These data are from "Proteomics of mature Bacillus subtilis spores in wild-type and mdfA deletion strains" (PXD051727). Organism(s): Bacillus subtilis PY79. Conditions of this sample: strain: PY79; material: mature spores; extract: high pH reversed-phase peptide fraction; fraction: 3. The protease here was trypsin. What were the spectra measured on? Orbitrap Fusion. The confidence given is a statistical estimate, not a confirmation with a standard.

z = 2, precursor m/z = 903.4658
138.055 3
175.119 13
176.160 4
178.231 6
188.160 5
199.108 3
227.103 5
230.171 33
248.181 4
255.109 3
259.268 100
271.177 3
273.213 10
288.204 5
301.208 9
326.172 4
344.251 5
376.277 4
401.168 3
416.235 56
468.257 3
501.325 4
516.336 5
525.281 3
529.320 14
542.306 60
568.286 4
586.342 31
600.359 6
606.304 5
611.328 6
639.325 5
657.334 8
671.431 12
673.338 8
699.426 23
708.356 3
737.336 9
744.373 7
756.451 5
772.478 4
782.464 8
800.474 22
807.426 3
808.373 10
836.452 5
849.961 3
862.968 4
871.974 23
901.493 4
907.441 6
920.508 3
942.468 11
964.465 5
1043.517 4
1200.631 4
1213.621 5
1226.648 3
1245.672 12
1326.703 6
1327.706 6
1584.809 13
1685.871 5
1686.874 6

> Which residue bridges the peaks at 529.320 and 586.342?
For a gap of 57.022, the match is glycine (G), with residue mass 57.021.

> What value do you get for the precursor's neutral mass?
1804.917 Da; that is (m/z − 1.00728) times 2.

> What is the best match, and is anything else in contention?
[TMT6plex]-ADLGLTPTSDGNM[Oxidation]IR, 99%

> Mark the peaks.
{"175.119": "y1", "288.204": "y2", "606.304": "y5", "301.208": "b1", "416.235": "b2", "529.320": "b3", "586.342": "b4", "699.426": "b5", "800.474": "b6", "1200.631": "b10", "271.177": "y2-17", "542.306": "y5-64", "657.334": "y6-64", "942.468": "y9-64", "1043.517": "y10-64", "1213.621": "y12-64", "1326.703": "y13-64", "782.464": "b6-18", "273.213": "a1", "501.325": "a3", "671.431": "a5", "772.478": "a6", "401.168": "int. PTSD", "230.171": "intact tag", "1327.706": "y13-64 isotope"}

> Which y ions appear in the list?
y1, y2 and y5.

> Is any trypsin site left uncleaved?
No missed cleavages.

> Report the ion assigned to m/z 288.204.
m/z 288.204 corresponds to y2, i.e. the last 2 residues (IR), charge 1+.